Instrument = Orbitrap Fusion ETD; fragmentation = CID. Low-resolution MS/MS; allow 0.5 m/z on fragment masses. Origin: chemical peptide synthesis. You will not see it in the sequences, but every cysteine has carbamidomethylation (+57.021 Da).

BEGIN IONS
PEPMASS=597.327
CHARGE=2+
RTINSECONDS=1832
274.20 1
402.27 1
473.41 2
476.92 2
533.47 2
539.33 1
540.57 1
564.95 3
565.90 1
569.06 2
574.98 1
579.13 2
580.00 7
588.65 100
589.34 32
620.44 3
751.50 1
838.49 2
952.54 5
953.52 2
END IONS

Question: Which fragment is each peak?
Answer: 274.20 y2 +VR, 402.27 y3 +K, 620.44 y5 +FA, 952.54 y8 +NSM, 476.92 y8++, 588.65 parent-H2O++, 953.52 y8 isotope

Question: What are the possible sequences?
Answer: QLNSMFAKVR
Certainty: 99%